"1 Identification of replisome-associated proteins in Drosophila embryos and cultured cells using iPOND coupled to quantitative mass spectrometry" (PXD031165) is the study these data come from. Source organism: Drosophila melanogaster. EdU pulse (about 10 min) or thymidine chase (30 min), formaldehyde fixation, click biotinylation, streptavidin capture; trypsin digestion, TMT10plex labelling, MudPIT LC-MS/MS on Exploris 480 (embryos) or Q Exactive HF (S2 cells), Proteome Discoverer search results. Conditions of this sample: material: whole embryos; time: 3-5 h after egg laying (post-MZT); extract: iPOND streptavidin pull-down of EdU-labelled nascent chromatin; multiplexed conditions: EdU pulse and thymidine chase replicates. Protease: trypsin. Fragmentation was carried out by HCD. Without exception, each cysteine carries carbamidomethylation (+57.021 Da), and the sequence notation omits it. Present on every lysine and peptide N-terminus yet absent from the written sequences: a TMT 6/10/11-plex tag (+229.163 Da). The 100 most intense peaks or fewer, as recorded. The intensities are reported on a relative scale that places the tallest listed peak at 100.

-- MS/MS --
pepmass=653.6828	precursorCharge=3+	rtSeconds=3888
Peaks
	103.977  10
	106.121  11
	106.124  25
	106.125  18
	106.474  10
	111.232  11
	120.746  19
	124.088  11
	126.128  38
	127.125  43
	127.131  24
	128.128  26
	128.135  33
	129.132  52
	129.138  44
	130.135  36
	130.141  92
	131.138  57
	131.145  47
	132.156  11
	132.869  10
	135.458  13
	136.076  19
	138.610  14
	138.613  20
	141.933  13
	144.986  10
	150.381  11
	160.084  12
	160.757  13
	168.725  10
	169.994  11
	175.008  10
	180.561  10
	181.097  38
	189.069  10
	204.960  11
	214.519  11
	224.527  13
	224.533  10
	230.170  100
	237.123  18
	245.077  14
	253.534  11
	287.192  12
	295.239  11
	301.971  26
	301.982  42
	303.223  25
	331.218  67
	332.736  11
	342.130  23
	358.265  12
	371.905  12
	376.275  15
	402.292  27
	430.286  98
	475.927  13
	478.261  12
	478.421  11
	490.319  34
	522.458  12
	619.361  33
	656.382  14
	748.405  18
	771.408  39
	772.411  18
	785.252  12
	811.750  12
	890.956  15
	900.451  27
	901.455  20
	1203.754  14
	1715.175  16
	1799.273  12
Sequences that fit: {"TVPEDEPTIEENK": "secure"}
Modifications: only the fixed ones
Error: +0.8 ppm
Bonds covered: 9 of 12
Measured neutral mass: 1958.027 Da
Order not shown by the fragments: P3-E4, P7-I9
What each peak is:
126.13 → reporter
127.13 → reporter
127.13 → reporter
128.13 → reporter
128.14 → reporter
129.13 → reporter
129.14 → reporter
130.14 → reporter
130.14 → reporter
131.14 → reporter
131.15 → reporter
230.17 → tag ion
303.22 → a1
331.22 → b1
342.13 → PED internal
358.27 → y1-H2O
376.28 → y1
402.29 → a2
430.29 → b2
490.32 → y2
619.36 → y3
656.38 → b4
748.41 → y4
771.41 → b5
772.41 → b5 iso1
900.45 → b6
901.46 → b6 iso1